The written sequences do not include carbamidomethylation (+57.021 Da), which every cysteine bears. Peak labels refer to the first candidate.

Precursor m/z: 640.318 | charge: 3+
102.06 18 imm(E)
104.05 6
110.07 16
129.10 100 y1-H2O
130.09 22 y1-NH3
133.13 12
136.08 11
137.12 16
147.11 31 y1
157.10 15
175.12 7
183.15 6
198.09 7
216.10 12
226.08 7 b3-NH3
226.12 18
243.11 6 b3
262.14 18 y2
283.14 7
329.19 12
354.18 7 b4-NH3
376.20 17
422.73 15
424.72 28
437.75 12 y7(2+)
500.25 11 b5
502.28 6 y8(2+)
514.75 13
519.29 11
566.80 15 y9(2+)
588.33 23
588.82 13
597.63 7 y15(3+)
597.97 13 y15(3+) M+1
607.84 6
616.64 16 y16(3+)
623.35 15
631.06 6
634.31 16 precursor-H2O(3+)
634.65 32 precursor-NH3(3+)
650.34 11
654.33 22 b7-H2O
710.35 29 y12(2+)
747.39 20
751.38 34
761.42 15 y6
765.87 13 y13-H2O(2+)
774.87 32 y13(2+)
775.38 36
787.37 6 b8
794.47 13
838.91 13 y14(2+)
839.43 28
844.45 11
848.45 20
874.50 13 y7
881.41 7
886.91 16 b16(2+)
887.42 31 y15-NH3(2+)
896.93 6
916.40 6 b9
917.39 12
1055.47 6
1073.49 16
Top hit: AGNKEATDEELERTLDK (0.99)
Calculated mass: 1917.9280 Da
Organism: Homo sapiens
Order not fixed by the main ion series: A6-D8, E12-L15

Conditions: The sample is from Homo sapiens. The protease here was trypsin. Fragmentation type: HCD.